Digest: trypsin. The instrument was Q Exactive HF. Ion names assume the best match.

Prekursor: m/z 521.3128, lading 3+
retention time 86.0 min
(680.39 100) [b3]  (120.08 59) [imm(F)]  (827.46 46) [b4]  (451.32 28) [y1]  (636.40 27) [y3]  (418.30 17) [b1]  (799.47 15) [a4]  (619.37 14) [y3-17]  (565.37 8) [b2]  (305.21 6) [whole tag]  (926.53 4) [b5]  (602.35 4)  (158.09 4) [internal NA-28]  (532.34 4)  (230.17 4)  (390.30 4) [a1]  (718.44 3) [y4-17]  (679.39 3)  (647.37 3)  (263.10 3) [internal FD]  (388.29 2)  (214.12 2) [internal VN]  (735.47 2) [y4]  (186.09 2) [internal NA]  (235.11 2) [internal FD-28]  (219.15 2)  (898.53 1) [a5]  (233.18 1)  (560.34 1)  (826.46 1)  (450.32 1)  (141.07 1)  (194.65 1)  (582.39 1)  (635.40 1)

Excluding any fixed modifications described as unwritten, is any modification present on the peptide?
Yes. Reportable: a TMTpro tag on the N-terminus and a TMTpro tag on K8.

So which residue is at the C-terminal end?
K (lysine).

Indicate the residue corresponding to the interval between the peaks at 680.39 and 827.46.
The gap is 147.07, which matches phenylalanine (F), residue mass 147.07.

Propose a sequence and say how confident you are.
(tmtpro)-LFDFVNAK(tmtpro), probability 99%

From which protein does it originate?
FACT complex subunit SSRP1 (Ssrp1, Q04931), residues 414 to 421.